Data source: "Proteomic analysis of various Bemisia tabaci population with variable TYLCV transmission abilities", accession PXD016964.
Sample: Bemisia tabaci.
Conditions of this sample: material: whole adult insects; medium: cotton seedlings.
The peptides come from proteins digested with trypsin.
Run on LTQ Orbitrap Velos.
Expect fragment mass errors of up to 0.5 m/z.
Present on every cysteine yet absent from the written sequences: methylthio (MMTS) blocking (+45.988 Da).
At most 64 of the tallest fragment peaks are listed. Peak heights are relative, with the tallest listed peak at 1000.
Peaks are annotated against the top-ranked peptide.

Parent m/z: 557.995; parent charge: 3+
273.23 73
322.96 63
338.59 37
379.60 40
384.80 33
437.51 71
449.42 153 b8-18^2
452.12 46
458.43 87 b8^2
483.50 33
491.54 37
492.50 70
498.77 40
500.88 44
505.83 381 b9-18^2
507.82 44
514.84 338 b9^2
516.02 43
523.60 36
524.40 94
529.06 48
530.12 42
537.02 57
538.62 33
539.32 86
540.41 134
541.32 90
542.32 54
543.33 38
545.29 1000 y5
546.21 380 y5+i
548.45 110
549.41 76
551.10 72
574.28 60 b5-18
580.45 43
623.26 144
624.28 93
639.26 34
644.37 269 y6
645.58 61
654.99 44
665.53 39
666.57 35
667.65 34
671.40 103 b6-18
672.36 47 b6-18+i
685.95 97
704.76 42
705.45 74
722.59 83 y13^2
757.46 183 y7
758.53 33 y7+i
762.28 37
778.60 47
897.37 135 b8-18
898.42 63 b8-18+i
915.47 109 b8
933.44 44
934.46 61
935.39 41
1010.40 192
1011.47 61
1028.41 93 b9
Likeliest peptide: EVLHLPPEIVPSTLK
Chance of being right: 99%
Molecular formula: C78H130N18O22; Calculated monoisotopic mass: 1670.9607 Da; Intensity explained: 55%; Bonds covered: 4 of 14; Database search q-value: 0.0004; Taxon: Bemisia tabaci; Order not shown by the fragments: E1-V2, L3-E8, P11-K15